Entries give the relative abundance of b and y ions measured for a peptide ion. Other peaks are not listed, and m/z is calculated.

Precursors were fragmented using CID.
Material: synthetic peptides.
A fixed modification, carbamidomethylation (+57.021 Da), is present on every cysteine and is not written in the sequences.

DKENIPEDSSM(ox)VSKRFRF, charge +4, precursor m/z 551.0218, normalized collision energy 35
m=166.086 i=4 <y1>
m=187.090 i=2 <b3(2+)>
m=209.124 i=4 <y4(3+)>
m=235.132 i=1 <y3(2+)>
m=244.111 i=12 <b4(2+)>
m=244.129 i=12 <b2>
m=251.822 i=1 <y5(3+)>
m=280.833 i=1 <y6(3+)>
m=300.653 i=4 <b5(2+)>
m=313.182 i=2 <y4(2+)>
m=313.856 i=1 <y7(3+)>
m=322.187 i=2 <y2>
m=349.179 i=10 <b6(2+)>
m=362.867 i=1 <y8(3+)>
m=373.172 i=10 <b3>
m=377.230 i=3 <y5(2+)>
m=391.878 i=8 <y9(3+)>
m=413.701 i=5 <b7(2+)>
m=420.889 i=39 <y10(3+)>
m=459.231 i=53 <y11(3+)>
m=469.256 i=9 <y3>
m=470.280 i=35 <y7(2+)>
m=471.214 i=11 <b8(2+)>
m=487.215 i=57 <b4>
m=502.245 i=11 <y12(3+)>
m=514.730 i=40 <b9(2+)>
m=526.243 i=8 <b14(3+)>
m=534.596 i=999 <y13(3+)>
m=543.797 i=17 <y8(2+)>
m=558.246 i=1 <b10(2+)>
m=572.291 i=34 <y14(3+)>
m=578.277 i=1 <b15(3+)>
m=587.313 i=47 <y9(2+)>
m=600.299 i=169 <b5>
m=610.305 i=12 <y15(3+)>
m=625.357 i=3 <y4>
m=627.300 i=3 <b16(3+)>
m=630.830 i=102 <y10(2+)>
m=631.764 i=22 <b11(2+)>
m=653.319 i=58 <y16(3+)>
m=679.334 i=25 <b17(3+)>
m=681.298 i=4 <b12(2+)>
m=688.343 i=217 <y11(2+)>
m=696.018 i=5 <y17(3+)>
m=697.352 i=3 <b6>
m=752.864 i=137 <y12(2+)>
m=801.391 i=335 <y13(2+)>
m=826.394 i=9 <b7>
m=840.484 i=2 <y6>
m=857.933 i=3 <y14(2+)>
m=940.446 i=1 <b16(2+)>
m=941.421 i=5 <b8>
m=979.475 i=1 <y16(2+)>
m=1028.453 i=1 <b9>
m=1115.485 i=1 <b10>

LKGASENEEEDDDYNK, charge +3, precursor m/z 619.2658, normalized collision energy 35
m=229.142 i=11 <b5(2+)>
m=242.186 i=68 <b2>
m=261.156 i=48 <y2>
m=270.127 i=25 <y4(2+)>
m=299.208 i=11 <b3>
m=370.245 i=82 <b4>
m=385.154 i=31 <y6(2+)>
m=415.206 i=131 <b8(2+)>
m=424.219 i=110 <y3>
m=449.675 i=31 <y7(2+)>
m=457.277 i=136 <b5>
m=479.727 i=260 <b9(2+)>
m=514.196 i=76 <y8(2+)>
m=539.246 i=183 <y4>
m=544.249 i=355 <b10(2+)>
m=578.717 i=87 <y9(2+)>
m=586.320 i=524 <b6>
m=601.762 i=999 <b11(2+)>
m=635.739 i=45 <y10(2+)>
m=654.273 i=225 <y5>
m=659.276 i=104 <b12(2+)>
m=700.260 i=176 <y11(2+)>
m=700.362 i=176 <b7>
m=716.789 i=131 <b13(2+)>
m=743.776 i=126 <y12(2+)>
m=769.300 i=566 <y6>
m=779.295 i=60 <y13(2+)>
m=798.321 i=120 <b14(2+)>
m=807.806 i=166 <y14(2+)>
m=829.405 i=207 <b8>
m=855.342 i=233 <b15(2+)>
m=871.853 i=67 <y15(2+)>
m=898.342 i=515 <y7>
m=958.448 i=109 <b9>
m=1027.385 i=151 <y8>
m=1087.490 i=20 <b10>
m=1156.428 i=16 <y9>
m=1202.517 i=4 <b11>
m=1270.471 i=5 <y10>
m=1399.513 i=1 <y11>
m=1557.582 i=2 <y13>

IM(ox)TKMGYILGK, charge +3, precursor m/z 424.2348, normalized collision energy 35
m=147.113 i=34 <y1>
m=159.113 i=6 <y3(2+)>
m=204.134 i=86 <y2>
m=215.655 i=40 <y4(2+)>
m=245.638 i=30 <b4(2+)>
m=261.127 i=114 <b2>
m=297.186 i=58 <y5(2+)>
m=311.159 i=27 <b5(2+)>
m=317.218 i=225 <y3>
m=325.697 i=14 <y6(2+)>
m=362.174 i=26 <b3>
m=391.217 i=75 <y7(2+)>
m=421.201 i=1 <b7(2+)>
m=430.302 i=163 <y4>
m=455.265 i=79 <y8(2+)>
m=477.743 i=64 <b8(2+)>
m=490.269 i=68 <b4>
m=505.789 i=870 <y9(2+)>
m=534.285 i=40 <b9(2+)>
m=562.796 i=45 <b10(2+)>
m=579.307 i=999 <y10(2+)>
m=593.366 i=89 <y5>
m=621.310 i=16 <b5>
m=650.387 i=194 <y6>
m=678.331 i=22 <b6>
m=781.428 i=169 <y7>
m=841.395 i=58 <b7>
m=909.523 i=9 <y8>
m=954.479 i=38 <b8>
m=1010.570 i=1 <y9>

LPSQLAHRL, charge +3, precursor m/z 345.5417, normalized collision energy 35
m=132.102 i=3 <y1>
m=144.605 i=1 <y2(2+)>
m=211.144 i=27 <b2>
m=213.135 i=7 <y3(2+)>
m=248.653 i=4 <y4(2+)>
m=288.203 i=6 <y2>
m=298.176 i=2 <b3>
m=305.195 i=1 <y5(2+)>
m=369.224 i=4 <y6(2+)>
m=374.211 i=2 <b7(2+)>
m=412.741 i=225 <y7(2+)>
m=425.262 i=32 <y3>
m=426.235 i=23 <b4>
m=452.262 i=35 <b8(2+)>
m=461.267 i=999 <y8(2+)>
m=496.299 i=14 <y4>
m=539.319 i=15 <b5>
m=609.383 i=6 <y5>
m=610.356 i=3 <b6>
m=737.442 i=2 <y6>
m=824.474 i=1 <y7>

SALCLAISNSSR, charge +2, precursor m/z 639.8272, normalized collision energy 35
m=262.151 i=65 <y2>
m=272.160 i=45 <b3>
m=332.175 i=25 <y6(2+)>
m=349.183 i=287 <y3>
m=424.235 i=16 <y8(2+)>
m=432.191 i=115 <b4>
m=463.226 i=494 <y4>
m=504.251 i=158 <y9(2+)>
m=545.275 i=296 <b5>
m=550.258 i=999 <y5>
m=560.793 i=333 <y10(2+)>
m=596.311 i=103 <y11(2+)>
m=616.312 i=429 <b6>
m=663.342 i=599 <y6>
m=729.396 i=622 <b7>
m=734.379 i=632 <y7>
m=816.428 i=278 <b8>
m=847.463 i=280 <y8>
m=930.471 i=176 <b9>
m=1007.494 i=182 <y9>
m=1017.503 i=159 <b10>
m=1104.535 i=41 <b11>
m=1120.578 i=20 <y10>
m=1191.615 i=25 <y11>

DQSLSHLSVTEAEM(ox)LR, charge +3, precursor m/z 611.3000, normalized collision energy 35
m=175.119 i=48 <y1>
m=218.123 i=8 <y3(2+)>
m=244.093 i=108 <b2>
m=282.644 i=17 <y4(2+)>
m=288.203 i=172 <y2>
m=318.163 i=40 <y5(2+)>
m=331.125 i=37 <b3>
m=391.196 i=25 <b7(2+)>
m=433.208 i=374 <y7(2+)>
m=434.712 i=76 <b8(2+)>
m=435.238 i=192 <y3>
m=444.209 i=36 <b4>
m=482.742 i=125 <y8(2+)>
m=484.246 i=156 <b9(2+)>
m=526.258 i=146 <y9(2+)>
m=531.241 i=128 <b5>
m=534.770 i=203 <b10(2+)>
m=564.281 i=571 <y4>
m=582.800 i=393 <y10(2+)>
m=599.291 i=642 <b11(2+)>
m=634.810 i=244 <b12(2+)>
m=635.318 i=901 <y5>
m=651.330 i=99 <y11(2+)>
m=668.300 i=89 <b6>
m=694.846 i=117 <y12(2+)>
m=699.331 i=185 <b13(2+)>
m=751.388 i=260 <y13(2+)>
m=764.361 i=485 <y6>
m=772.849 i=176 <b14(2+)>
m=781.384 i=81 <b7>
m=794.904 i=999 <y14(2+)>
m=829.391 i=297 <b15(2+)>
m=865.408 i=323 <y7>
m=868.416 i=105 <b8>
m=964.477 i=46 <y8>
m=967.484 i=188 <b9>
m=1051.509 i=30 <y9>
m=1068.532 i=50 <b10>
m=1164.593 i=4 <y10>
m=1197.575 i=13 <b11>
m=1268.612 i=7 <b12>
m=1301.652 i=1 <y11>
m=1501.768 i=1 <y13>

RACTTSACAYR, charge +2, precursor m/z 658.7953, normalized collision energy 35
m=228.146 i=28 <b2>
m=320.647 i=6 <y5(2+)>
m=338.182 i=48 <y2>
m=339.155 i=16 <b6(2+)>
m=364.163 i=11 <y6(2+)>
m=374.674 i=64 <b7(2+)>
m=388.176 i=62 <b3>
m=409.219 i=308 <y3>
m=414.687 i=64 <y7(2+)>
m=489.224 i=111 <b4>
m=490.208 i=36 <b9(2+)>
m=545.226 i=48 <y9(2+)>
m=569.250 i=147 <y4>
m=571.740 i=29 <b10(2+)>
m=580.745 i=121 <y10(2+)>
m=590.271 i=193 <b5>
m=640.287 i=547 <y5>
m=677.304 i=119 <b6>
m=727.319 i=180 <y6>
m=748.341 i=362 <b7>
m=828.367 i=284 <y7>
m=908.371 i=500 <b8>
m=929.415 i=237 <y8>
m=979.408 i=999 <b9>
m=1089.445 i=330 <y9>
m=1142.472 i=855 <b10>
m=1160.482 i=679 <y10>

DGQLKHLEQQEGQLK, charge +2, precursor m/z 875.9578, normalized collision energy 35
m=260.197 i=51 <y2>
m=301.114 i=127 <b3>
m=388.255 i=67 <y3>
m=414.198 i=175 <b4>
m=445.277 i=171 <y4>
m=461.243 i=44 <b8(2+)>
m=480.243 i=24 <y8(2+)>
m=525.272 i=46 <b9(2+)>
m=536.785 i=46 <y9(2+)>
m=542.293 i=130 <b5>
m=574.320 i=81 <y5>
m=589.302 i=56 <b10(2+)>
m=605.315 i=112 <y10(2+)>
m=653.823 i=68 <b11(2+)>
m=669.362 i=138 <y11(2+)>
m=679.352 i=65 <b6>
m=682.334 i=59 <b12(2+)>
m=702.378 i=161 <y6>
m=725.904 i=161 <y12(2+)>
m=746.363 i=214 <b13(2+)>
m=792.436 i=204 <b7>
m=802.905 i=303 <b14(2+)>
m=818.444 i=978 <y14(2+)>
m=830.437 i=196 <y7>
m=921.479 i=127 <b8>
m=959.479 i=282 <y8>
m=1049.537 i=80 <b9>
m=1072.563 i=372 <y9>
m=1177.596 i=75 <b10>
m=1209.622 i=999 <y10>
m=1306.639 i=203 <b11>
m=1337.717 i=71 <y11>
m=1363.660 i=26 <b12>
m=1450.801 i=4 <y12>
m=1491.719 i=54 <b13>
m=1578.860 i=1 <y13>
m=1604.803 i=29 <b14>

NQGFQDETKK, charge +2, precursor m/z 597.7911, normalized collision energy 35
m=243.109 i=258 <b2>
m=275.208 i=31 <y2>
m=300.130 i=94 <b3>
m=376.255 i=93 <y3>
m=447.199 i=54 <b4>
m=448.230 i=16 <y7(2+)>
m=476.740 i=118 <y8(2+)>
m=505.298 i=169 <y4>
m=524.738 i=14 <b9(2+)>
m=540.770 i=196 <y9(2+)>
m=575.257 i=61 <b5>
m=620.325 i=117 <y5>
m=690.284 i=110 <b6>
m=748.384 i=197 <y6>
m=819.327 i=45 <b7>
m=895.452 i=156 <y7>
m=920.374 i=19 <b8>
m=952.473 i=999 <y8>
m=1048.469 i=112 <b9>

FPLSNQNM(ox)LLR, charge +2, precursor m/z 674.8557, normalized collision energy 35
m=245.128 i=96 <b2>
m=288.203 i=61 <y2>
m=331.686 i=12 <y5(2+)>
m=358.213 i=97 <b3>
m=401.287 i=86 <y3>
m=445.245 i=80 <b4>
m=452.737 i=44 <y7(2+)>
m=496.253 i=34 <y8(2+)>
m=548.323 i=73 <y4>
m=552.795 i=126 <y9(2+)>
m=559.287 i=66 <b5>
m=601.322 i=999 <y10(2+)>
m=662.365 i=225 <y5>
m=687.346 i=38 <b6>
m=790.424 i=191 <y6>
m=801.389 i=46 <b7>
m=904.467 i=261 <y7>
m=948.424 i=22 <b8>
m=991.499 i=615 <y8>
m=1061.508 i=30 <b9>
m=1104.583 i=304 <y9>
m=1174.593 i=59 <b10>
m=1201.636 i=24 <y10>

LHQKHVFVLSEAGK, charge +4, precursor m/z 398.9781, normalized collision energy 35
m=126.079 i=5 <b2(2+)>
m=138.089 i=8 <y3(2+)>
m=147.113 i=40 <y1>
m=169.773 i=8 <b4(3+)>
m=202.611 i=18 <y4(2+)>
m=204.134 i=112 <y2>
m=215.459 i=11 <b5(3+)>
m=246.127 i=215 <y5(2+)>
m=248.482 i=4 <b6(3+)>
m=251.150 i=67 <b2>
m=254.156 i=34 <b4(2+)>
m=275.171 i=438 <y3>
m=297.505 i=19 <b7(3+)>
m=302.669 i=58 <y6(2+)>
m=322.685 i=34 <b5(2+)>
m=330.527 i=80 <b8(3+)>
m=352.203 i=17 <y7(2+)>
m=368.222 i=999 <b9(3+)>
m=372.219 i=57 <b6(2+)>
m=379.209 i=80 <b3>
m=404.214 i=80 <y4>
m=405.568 i=34 <y11(3+)>
m=425.737 i=54 <y8(2+)>
m=440.247 i=183 <b11(3+)>
m=445.753 i=30 <b7(2+)>
m=448.254 i=20 <y12(3+)>
m=463.926 i=121 <b12(3+)>
m=475.271 i=22 <y9(2+)>
m=482.933 i=41 <b13(3+)>
m=491.246 i=569 <y5>
m=493.940 i=57 <y13(3+)>
m=495.288 i=416 <b8(2+)>
m=507.304 i=44 <b4>
m=543.801 i=12 <y10(2+)>
m=551.830 i=671 <b9(2+)>
m=595.346 i=224 <b10(2+)>
m=604.330 i=23 <y6>
m=644.363 i=3 <b5>
m=659.867 i=92 <b11(2+)>
m=695.385 i=5 <b12(2+)>
m=703.398 i=5 <y7>
m=890.500 i=2 <b7>

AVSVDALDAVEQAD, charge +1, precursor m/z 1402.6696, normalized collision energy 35
m=462.183 i=7 <y4>
m=472.240 i=8 <b5>
m=543.277 i=26 <b6>
m=561.251 i=5 <y5>
m=632.289 i=15 <y6>
m=656.361 i=72 <b7>
m=747.316 i=51 <y7>
m=771.388 i=142 <b8>
m=842.425 i=271 <b9>
m=860.400 i=34 <y8>
m=931.437 i=37 <y9>
m=941.494 i=444 <b10>
m=1046.464 i=42 <y10>
m=1070.536 i=226 <b11>
m=1145.532 i=27 <y11>
m=1198.595 i=444 <b12>
m=1232.564 i=88 <y12>
m=1269.632 i=999 <b13>
m=1331.633 i=6 <y13>

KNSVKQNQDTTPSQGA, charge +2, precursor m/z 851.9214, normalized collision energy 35
m=275.135 i=25 <y3>
m=362.167 i=18 <y4>
m=429.246 i=45 <b4>
m=459.220 i=815 <y5>
m=521.767 i=9 <b9(2+)>
m=557.341 i=88 <b5>
m=560.267 i=142 <y6>
m=622.815 i=26 <b11(2+)>
m=661.315 i=118 <y7>
m=671.341 i=34 <b12(2+)>
m=685.399 i=34 <b6>
m=714.857 i=35 <b13(2+)>
m=730.852 i=8 <y14(2+)>
m=776.342 i=51 <y8>
m=778.887 i=382 <b14(2+)>
m=787.874 i=95 <y15(2+)>
m=799.442 i=107 <b7>
m=807.398 i=110 <b15(2+)>
m=904.401 i=28 <y9>
m=927.501 i=80 <b8>
m=1018.444 i=54 <y10>
m=1042.528 i=247 <b9>
m=1143.575 i=206 <b10>
m=1146.502 i=64 <y11>
m=1244.623 i=999 <b11>
m=1274.597 i=116 <y12>
m=1341.676 i=5 <b12>
m=1373.666 i=22 <y13>
m=1428.708 i=26 <b13>
m=1460.698 i=40 <y14>
m=1574.740 i=15 <y15>

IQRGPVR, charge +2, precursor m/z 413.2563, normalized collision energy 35
m=175.119 i=407 <y1>
m=228.140 i=9 <b4(2+)>
m=242.150 i=203 <b2>
m=274.187 i=45 <y2>
m=276.666 i=37 <b5(2+)>
m=292.685 i=999 <y5(2+)>
m=326.200 i=64 <b6(2+)>
m=356.714 i=589 <y6(2+)>
m=371.240 i=181 <y3>
m=428.262 i=97 <y4>
m=455.272 i=55 <b4>
m=552.325 i=11 <b5>
m=584.363 i=253 <y5>
m=651.394 i=351 <b6>
m=712.421 i=82 <y6>